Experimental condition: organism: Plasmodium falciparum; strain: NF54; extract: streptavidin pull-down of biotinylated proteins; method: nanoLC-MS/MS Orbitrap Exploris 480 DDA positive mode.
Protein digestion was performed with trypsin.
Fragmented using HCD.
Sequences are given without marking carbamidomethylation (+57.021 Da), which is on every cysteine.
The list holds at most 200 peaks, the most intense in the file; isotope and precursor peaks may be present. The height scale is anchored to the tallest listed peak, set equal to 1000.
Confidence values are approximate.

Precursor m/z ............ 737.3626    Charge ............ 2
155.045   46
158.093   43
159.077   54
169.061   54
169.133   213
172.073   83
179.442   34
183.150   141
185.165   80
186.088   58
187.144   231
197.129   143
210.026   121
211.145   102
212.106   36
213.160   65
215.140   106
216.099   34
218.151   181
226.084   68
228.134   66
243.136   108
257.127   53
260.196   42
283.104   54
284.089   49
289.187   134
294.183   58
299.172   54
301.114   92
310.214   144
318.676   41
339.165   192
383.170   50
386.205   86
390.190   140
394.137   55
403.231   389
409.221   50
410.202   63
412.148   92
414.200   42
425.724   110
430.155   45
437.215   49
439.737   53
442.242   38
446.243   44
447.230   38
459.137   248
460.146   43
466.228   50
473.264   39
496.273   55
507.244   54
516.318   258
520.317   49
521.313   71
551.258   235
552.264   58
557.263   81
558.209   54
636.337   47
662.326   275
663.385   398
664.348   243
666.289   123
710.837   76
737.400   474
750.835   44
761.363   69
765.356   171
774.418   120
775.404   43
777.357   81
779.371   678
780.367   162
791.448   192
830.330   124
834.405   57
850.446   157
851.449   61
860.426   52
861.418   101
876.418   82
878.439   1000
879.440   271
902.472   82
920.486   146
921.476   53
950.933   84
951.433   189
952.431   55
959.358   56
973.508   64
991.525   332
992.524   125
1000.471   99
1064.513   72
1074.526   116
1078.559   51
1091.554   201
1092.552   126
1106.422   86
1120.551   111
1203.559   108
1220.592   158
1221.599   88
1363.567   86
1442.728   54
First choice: [Gln->pyro-Glu]-QINALSNFHGDFK, probability 90%
Monoisotopic mass: 1472.7048 Da
Mass error: +3.9 ppm
Backbone bonds with an ion: 5 of 12
Order not shown by the fragments: Q1-N3, S6-H9, G10-D11, F12-K13
Marked peaks:
294.18	y2
466.23	y4
951.43	y8
1064.51	y9
339.17	b3
410.20	b4
197.13	a2
952.43	y8 isotope